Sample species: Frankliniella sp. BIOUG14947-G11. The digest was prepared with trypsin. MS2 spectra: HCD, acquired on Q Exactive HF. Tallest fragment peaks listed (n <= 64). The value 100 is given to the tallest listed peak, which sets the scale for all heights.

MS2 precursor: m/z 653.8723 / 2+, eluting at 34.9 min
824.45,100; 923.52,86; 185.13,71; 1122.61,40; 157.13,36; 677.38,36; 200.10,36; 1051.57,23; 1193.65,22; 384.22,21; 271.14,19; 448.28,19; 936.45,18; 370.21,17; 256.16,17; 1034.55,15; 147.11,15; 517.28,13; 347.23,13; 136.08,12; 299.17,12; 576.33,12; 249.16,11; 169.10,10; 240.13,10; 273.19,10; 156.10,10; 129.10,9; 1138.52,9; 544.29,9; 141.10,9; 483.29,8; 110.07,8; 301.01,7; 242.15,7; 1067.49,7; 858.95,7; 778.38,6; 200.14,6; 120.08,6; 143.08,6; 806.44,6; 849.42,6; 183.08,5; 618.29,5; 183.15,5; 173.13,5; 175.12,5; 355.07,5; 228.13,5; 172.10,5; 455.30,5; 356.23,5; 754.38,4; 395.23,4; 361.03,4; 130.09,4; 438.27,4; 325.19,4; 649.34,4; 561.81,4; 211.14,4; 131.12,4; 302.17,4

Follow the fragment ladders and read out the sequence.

Precursor m/z 653.8723 at 2+ works out to 1305.730 Da neutral mass.

The y ladder begins at 19.018 (water plus a proton) and is read from the C-terminus:
y1 147.11: +128.09 = K
y(n) 347.23: +200.12 = a gap (could be L/I + S, or T + V, in either order)
y(n) 448.28: +101.05 = T
y(n) 576.33: +128.05 = Q
y(n) 677.38: +101.05 = T
y(n) 824.45: +147.07 = F
y(n) 923.52: +99.07 = V
y(n) 1051.57: +128.05 = Q
y(n) 1122.61: +71.04 = A
y(n) 1193.65: +71.04 = A
MH+ minus the last y ion: 113.09 = L/I

Starting from a proton (1.007), the b series reads from the N-terminus:
b2 185.13: +184.12 = a gap (could be A + L/I, in either order)
b3 256.16: +71.03 = A
b4 384.22: +128.06 = Q
b5 483.29: +99.07 = V

Sequence with mass gaps: LAAQVFTQT{200.12}K. Read L as L or I.

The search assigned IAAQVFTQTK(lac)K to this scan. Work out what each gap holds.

The gap of 200.12 is K(lac), calculated 200.116.
The whole peptide comes to 1305.729 Da, against 1305.730 measured.

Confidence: strong, 90%
Fragment matches: y1 at 147.11; y2 at 347.23; y3 at 448.28; y4 at 576.33; y5 at 677.38; y6 at 824.45; y7 at 923.52; y8 at 1051.57; y9 at 1122.61; y9++ at 561.81; y10 at 1193.65; b2 at 185.13; b3 at 256.16; b4 at 384.22; b5 at 483.29; y1-H2O at 129.10; y1-NH3 at 130.09; y6-H2O at 806.44; y8-NH3 at 1034.55; y8-H2O++ at 517.28; a2 at 157.13; a4 at 356.23; a5 at 455.30; AA internal at 143.08; AQ internal at 200.10; QV-CO internal at 200.14; QV internal at 228.13; AAQ internal at 271.14; AQV internal at 299.17; TK(lac) internal at 302.17; AAQV internal at 370.21; imm. F at 120.08